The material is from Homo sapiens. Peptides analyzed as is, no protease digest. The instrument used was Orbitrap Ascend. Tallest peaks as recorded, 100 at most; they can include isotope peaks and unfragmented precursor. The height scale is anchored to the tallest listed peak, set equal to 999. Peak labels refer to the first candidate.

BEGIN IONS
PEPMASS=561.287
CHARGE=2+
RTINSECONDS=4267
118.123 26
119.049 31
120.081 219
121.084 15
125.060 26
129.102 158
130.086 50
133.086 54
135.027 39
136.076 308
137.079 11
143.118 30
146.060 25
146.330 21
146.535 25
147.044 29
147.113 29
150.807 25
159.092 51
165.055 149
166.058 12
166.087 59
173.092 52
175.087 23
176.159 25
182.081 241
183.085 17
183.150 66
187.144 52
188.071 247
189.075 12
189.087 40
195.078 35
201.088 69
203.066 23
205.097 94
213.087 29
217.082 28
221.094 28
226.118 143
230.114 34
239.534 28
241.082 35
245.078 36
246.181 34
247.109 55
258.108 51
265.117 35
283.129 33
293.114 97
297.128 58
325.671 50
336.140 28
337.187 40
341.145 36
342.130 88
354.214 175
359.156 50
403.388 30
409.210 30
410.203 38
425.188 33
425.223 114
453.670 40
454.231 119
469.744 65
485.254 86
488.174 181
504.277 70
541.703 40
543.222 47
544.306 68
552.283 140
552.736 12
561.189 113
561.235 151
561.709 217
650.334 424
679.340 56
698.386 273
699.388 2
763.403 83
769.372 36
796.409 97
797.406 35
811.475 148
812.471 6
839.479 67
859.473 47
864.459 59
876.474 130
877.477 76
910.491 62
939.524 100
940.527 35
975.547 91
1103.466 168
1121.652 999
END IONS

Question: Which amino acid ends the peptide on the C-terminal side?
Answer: Phenylalanine, written F.

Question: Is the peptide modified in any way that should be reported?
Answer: No, there is none to report.

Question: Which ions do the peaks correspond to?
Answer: 120.081: imm. F, 121.084: imm. F 13C, 166.087: y1, 230.114: a2, 241.082: b2-NH3, 258.108: b2, 297.128: y2, 325.671: y5 2+, 341.145: b3-H2O, 342.130: b3-NH3, 354.214: PQK internal, 359.156: b3, 425.223: y3, 454.231: b4-H2O, 469.744: b8-H2O 2+, 485.254: PQKM internal, 552.283: precursor-H2O 2+, 650.334: y5, 679.340: b6-H2O, 864.459: y7

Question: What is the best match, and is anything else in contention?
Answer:
  QETLPQKMF (99%)